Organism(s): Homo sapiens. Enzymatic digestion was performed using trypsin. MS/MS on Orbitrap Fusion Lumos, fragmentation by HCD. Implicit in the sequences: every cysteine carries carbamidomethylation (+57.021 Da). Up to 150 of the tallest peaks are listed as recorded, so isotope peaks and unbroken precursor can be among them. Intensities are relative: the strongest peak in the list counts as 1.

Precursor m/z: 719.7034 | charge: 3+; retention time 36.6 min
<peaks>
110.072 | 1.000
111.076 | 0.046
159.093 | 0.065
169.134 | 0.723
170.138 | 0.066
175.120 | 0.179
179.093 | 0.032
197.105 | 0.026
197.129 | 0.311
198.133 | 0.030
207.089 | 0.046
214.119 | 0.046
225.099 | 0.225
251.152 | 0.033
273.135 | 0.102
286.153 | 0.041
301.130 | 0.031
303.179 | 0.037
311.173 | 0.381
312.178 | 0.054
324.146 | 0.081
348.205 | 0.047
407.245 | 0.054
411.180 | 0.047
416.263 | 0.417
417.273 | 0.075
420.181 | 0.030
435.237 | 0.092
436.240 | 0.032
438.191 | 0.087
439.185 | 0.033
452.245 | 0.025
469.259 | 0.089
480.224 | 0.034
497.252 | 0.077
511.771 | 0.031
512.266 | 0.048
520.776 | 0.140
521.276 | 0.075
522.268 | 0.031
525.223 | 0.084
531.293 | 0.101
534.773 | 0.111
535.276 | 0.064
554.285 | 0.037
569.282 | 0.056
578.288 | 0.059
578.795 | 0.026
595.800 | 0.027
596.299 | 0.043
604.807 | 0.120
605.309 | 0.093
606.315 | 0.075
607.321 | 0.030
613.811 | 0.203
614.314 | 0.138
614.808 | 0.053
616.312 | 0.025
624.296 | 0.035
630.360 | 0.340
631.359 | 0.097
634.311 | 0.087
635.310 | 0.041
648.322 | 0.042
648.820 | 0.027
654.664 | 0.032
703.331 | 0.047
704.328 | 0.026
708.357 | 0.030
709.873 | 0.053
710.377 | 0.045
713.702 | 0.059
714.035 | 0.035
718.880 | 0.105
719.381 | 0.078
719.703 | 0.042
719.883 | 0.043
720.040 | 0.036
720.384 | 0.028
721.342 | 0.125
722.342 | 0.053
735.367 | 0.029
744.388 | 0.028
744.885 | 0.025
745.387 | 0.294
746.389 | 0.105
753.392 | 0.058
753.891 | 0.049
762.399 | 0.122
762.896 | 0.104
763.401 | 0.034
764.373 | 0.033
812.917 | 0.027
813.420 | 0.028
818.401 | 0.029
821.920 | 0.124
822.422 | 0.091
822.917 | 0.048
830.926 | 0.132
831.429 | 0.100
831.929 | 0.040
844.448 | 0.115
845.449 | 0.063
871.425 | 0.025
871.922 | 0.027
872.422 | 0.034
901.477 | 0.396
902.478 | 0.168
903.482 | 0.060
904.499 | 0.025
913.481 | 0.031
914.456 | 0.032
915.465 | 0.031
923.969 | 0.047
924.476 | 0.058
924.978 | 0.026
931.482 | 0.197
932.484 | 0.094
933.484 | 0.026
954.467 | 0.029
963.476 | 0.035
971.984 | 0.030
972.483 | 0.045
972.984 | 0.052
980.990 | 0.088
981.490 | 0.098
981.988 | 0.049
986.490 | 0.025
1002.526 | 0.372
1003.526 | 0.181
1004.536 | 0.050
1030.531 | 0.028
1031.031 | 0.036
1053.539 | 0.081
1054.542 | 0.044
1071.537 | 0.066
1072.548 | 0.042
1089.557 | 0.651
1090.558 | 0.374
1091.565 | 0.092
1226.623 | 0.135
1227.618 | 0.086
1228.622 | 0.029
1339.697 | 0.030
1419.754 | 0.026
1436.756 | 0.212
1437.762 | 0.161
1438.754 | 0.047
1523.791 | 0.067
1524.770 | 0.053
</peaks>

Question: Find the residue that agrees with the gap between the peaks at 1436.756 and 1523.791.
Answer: Here the gap is 87.035, a match for serine (S) with its residue mass of 87.032.

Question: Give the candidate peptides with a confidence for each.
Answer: PVNWHSPLHSTGVDVDLQR, probability 99%

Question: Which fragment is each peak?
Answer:
m/z 110.07: immonium H
m/z 111.08: immonium H isotope
m/z 159.09: immonium W
m/z 169.13: a2
m/z 170.14: a2 isotope
m/z 175.12: y1
m/z 197.11: internal-HS-CO
m/z 197.13: b2
m/z 198.13: b2 isotope
m/z 207.09: internal-HS-H2O
m/z 214.12: internal-VN
m/z 225.10: internal-HS
m/z 251.15: internal-LH
m/z 273.14: internal-NW-CO
m/z 286.15: y2-NH3
m/z 301.13: internal-NW
m/z 303.18: y2
m/z 311.17: b3
m/z 312.18: b3 isotope
m/z 324.15: internal-WH
m/z 348.21: internal-PLH
m/z 411.18: internal-WHS
m/z 416.26: y3
m/z 435.24: internal-HSPL
m/z 436.24: internal-HSPL isotope
m/z 438.19: internal-NWH
m/z 469.26: a4
m/z 480.22: b4-NH3
m/z 497.25: b4
m/z 525.22: internal-NWHS
m/z 531.29: y4
m/z 534.77: b9 2+
m/z 535.28: b9 2+ isotope
m/z 569.28: b10-H2O 2+
m/z 578.29: b10 2+
m/z 578.80: b10 2+ isotope
m/z 604.81: y11-H2O 2+
m/z 605.31: y11-H2O 2+ isotope
m/z 606.32: a5
m/z 607.32: a5 isotope
m/z 613.81: y11 2+
m/z 614.31: y11 2+ isotope
m/z 616.31: y16 3+
m/z 630.36: y5
m/z 631.36: y5 isotope
m/z 634.31: b5
m/z 635.31: b5 isotope
m/z 648.32: b12-H2O 2+
m/z 648.82: b12-H2O 2+ isotope
m/z 703.33: b6-H2O
m/z 704.33: b6-H2O isotope
m/z 709.87: y13-H2O 2+
m/z 710.38: y13-H2O 2+ isotope
m/z 713.70: parent-H2O 3+
m/z 714.04: parent-H2O 3+ isotope
m/z 719.70: parent 3+
m/z 720.04: parent 3+ isotope
m/z 721.34: b6
m/z 722.34: b6 isotope
m/z 745.39: y6
m/z 746.39: y6 isotope
m/z 753.39: y14-H2O 2+
m/z 753.89: y14-H2O 2+ isotope
m/z 762.40: y14 2+
m/z 762.90: y14 2+ isotope
m/z 763.40: y14 2+ 2nd isotope
m/z 764.37: b14 2+
m/z 818.40: b7
m/z 821.92: y15-H2O 2+
m/z 822.42: y15-H2O 2+ isotope
m/z 822.92: y15-H2O 2+ 2nd isotope
m/z 830.93: y15 2+
m/z 831.43: y15 2+ isotope
m/z 831.93: y15 2+ 2nd isotope
m/z 844.45: y7
m/z 845.45: y7 isotope
m/z 871.43: b16 2+
m/z 871.92: b16 2+ isotope
m/z 872.42: b16 2+ 2nd isotope
m/z 901.48: y8
m/z 902.48: y8 isotope
m/z 903.48: a8
m/z 914.46: b8-NH3
m/z 915.47: b8-NH3 isotope
m/z 923.97: y16 2+
m/z 924.48: y16 2+ isotope
m/z 924.98: y16 2+ 2nd isotope
m/z 931.48: b8
m/z 932.48: b8 isotope
m/z 933.48: b8 2nd isotope
m/z 971.98: y17-H2O 2+
m/z 972.48: y17-NH3 2+
m/z 972.98: y17-NH3 2+ isotope
m/z 980.99: y17 2+
m/z 981.49: y17 2+ isotope
m/z 981.99: y17 2+ 2nd isotope
m/z 1002.53: y9
m/z 1003.53: y9 isotope
m/z 1004.54: y9 2nd isotope
m/z 1030.53: y18 2+
m/z 1031.03: y18 2+ isotope
m/z 1089.56: y10
m/z 1090.56: y10 isotope
m/z 1091.57: y10 2nd isotope
m/z 1226.62: y11
m/z 1227.62: y11 isotope
m/z 1228.62: y11 2nd isotope
m/z 1339.70: y12
m/z 1436.76: y13
m/z 1437.76: y13 isotope
m/z 1438.75: y13 2nd isotope
m/z 1523.79: y14